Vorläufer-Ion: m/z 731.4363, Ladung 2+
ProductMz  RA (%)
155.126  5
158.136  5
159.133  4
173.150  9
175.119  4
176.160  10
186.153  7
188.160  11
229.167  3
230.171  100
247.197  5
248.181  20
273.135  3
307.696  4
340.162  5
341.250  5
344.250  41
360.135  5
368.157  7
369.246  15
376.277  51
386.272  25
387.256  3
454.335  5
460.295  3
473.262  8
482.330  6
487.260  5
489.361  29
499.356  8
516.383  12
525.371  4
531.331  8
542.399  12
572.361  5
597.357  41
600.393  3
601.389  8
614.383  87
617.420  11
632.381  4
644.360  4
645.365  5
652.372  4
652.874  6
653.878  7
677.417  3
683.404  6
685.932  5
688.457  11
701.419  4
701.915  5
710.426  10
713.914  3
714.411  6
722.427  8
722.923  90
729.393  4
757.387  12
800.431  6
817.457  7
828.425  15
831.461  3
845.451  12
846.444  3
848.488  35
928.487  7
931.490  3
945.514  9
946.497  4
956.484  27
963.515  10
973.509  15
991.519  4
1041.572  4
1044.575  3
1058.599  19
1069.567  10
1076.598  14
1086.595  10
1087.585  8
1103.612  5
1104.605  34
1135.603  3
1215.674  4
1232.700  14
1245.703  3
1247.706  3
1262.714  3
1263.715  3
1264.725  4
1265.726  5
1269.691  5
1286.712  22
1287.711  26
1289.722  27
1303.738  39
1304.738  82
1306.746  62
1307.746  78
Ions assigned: 376.277 [y1 +K[TMT6plex]], 489.361 [y2 +L], 617.420 [y3 +Q], 688.457 [y4 +A], 848.488 [y5 +C[Carbamidomethyl]], 963.515 [y6 +D], 1076.598 [y7 +L], 386.272 [b1 +[TMT6plex]-R], 499.356 [b2 +L], 614.383 [b3 +D], 845.451 [b5 +C[Carbamidomethyl]A], 973.509 [b6 +Q], 487.260 [b6++], 1086.595 [b7 +L], 600.393 [y3-NH3], 831.461 [y5-NH3], 946.497 [y6-NH3], 482.330 [b2-NH3], 597.357 [b3-NH3], 757.387 [b4-NH3], 828.425 [b5-NH3], 956.484 [b6-NH3], 1069.567 [b7-NH3], 817.457 [a5], 945.514 [a6], 1058.599 [a7], 722.427 [prec-H2O++], 722.923 [prec-NH3++], 360.135 [C[Carbamidomethyl]AQ internal], 230.171 [whole tag]
Best candidate: [TMT6plex]-RLDC[Carbamidomethyl]AQLK[TMT6plex] [very high, 99%]
Modifications: a TMT 6/10/11-plex tag on the N-terminus, carbamidomethylation on C4 and a TMT 6/10/11-plex tag on K8; Molecular formula: C57[13C]8H114N16[15N]2O17S; Monoisotopic mass: 1460.8539 Da; Matched intensity: 47%; Backbone bonds with an ion: 7 of 7; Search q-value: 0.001; Measured neutral mass: 1460.858 Da; Order not shown by the fragments: none

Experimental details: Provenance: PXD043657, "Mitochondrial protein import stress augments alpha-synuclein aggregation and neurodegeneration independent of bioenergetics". Species sampled: Mus musculus. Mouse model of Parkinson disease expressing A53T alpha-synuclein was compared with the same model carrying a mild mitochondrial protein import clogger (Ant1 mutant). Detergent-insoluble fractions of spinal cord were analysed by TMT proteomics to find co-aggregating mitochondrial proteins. Digestion enzyme: trypsin. The peptides were measured on Orbitrap Fusion Lumos.